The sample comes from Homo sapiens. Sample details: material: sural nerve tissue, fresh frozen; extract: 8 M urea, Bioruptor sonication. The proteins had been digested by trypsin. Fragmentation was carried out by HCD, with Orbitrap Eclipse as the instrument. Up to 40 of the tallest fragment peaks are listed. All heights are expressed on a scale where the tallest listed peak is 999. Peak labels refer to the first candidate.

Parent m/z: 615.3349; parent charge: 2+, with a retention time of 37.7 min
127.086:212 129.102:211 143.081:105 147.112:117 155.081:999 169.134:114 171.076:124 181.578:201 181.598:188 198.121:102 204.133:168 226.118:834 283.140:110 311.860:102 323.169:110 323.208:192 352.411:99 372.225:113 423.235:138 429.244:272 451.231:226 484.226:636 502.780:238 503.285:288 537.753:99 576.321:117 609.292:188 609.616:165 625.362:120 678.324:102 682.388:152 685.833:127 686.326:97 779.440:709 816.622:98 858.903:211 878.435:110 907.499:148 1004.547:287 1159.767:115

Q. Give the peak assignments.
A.
147.112 y1 +K
204.133 y2 +G
372.225 y4 +PA
429.244 y5 +G
625.362 y7 +PV
682.388 y8 +G
779.440 y9 +P
907.499 y11 +GA
1004.547 y12 +P
502.780 y12++
155.081 b2 +PG
226.118 b3 +A
323.169 b4 +P
451.231 b6 +GA
129.102 y1-H2O
127.086 a2
198.121 a3
423.235 a6
283.140 internal GAPG
503.285 y12++ M+1

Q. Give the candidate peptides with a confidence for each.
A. PGAPGAPGPVGPAGK
Est. probability: 99%

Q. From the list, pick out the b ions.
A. b2, b3, b4 and b6.

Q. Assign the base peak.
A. The ion b2 accounts for m/z 155.081: the first 2 residues (PG), charge 1+.